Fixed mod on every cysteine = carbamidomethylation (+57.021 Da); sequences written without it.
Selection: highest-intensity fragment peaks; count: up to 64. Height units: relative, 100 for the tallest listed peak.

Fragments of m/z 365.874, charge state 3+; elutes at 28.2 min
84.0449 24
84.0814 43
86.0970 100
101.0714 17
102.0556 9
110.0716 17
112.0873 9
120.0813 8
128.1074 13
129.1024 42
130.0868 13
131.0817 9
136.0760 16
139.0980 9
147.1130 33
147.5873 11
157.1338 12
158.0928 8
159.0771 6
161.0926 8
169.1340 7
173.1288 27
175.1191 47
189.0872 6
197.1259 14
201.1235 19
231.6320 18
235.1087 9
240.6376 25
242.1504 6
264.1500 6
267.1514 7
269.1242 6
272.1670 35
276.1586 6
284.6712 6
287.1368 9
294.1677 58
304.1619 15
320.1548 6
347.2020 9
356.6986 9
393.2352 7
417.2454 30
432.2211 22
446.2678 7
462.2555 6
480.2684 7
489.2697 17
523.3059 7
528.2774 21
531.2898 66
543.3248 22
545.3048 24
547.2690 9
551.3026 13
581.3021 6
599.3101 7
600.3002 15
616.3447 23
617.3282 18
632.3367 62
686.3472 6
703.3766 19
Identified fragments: 175.1191 [y(1) +R]; 304.1619 [y(2) +E]; 417.2454 [y(3) +L]; 545.3048 [y(4) +Q]; 616.3447 [y(5) +A]; 703.3766 [y(6) +S]; 294.1677 [b(2) +RH]; 147.5873 [b(2)^2]; 393.2352 [b(3) +V]; 480.2684 [b(4) +S]; 240.6376 [b(4)^2]; 551.3026 [b(5) +A]; 276.1586 [b(5)^2]; 158.0928 [y(1)-NH3]; 287.1368 [y(2)-NH3]; 528.2774 [y(4)-NH3]; 264.1500 [y(4)-H2O^2]; 599.3101 [y(5)-NH3]; 686.3472 [y(6)-NH3]; 462.2555 [b(4)-H2O]; 231.6320 [b(4)-H2O^2]; 267.1514 [b(5)-H2O^2]; 131.0817 [internal SA-CO]; 159.0771 [internal SA]; 242.1504 [internal QL]; 84.0449 [E-H2O immonium]; 86.0970 [L/I immonium]; 101.0714 [Q immonium]; 102.0556 [E immonium]; 110.0716 [H immonium]; 112.0873 [R-NH3 immonium]
Peptide: RHVSAQLER
P(correct): 99%
Modified residues: none
Elemental formula: C45H78N18O14
Matched intensity: 49%
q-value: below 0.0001

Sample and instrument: In terms of species, the sample is from Homo sapiens. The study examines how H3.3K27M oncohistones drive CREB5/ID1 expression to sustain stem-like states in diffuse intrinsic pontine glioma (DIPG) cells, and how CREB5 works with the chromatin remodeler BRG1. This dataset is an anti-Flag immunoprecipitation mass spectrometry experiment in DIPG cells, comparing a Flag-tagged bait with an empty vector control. Digestion protease: trypsin. Instrument: Q Exactive HF; fragmentation: HCD.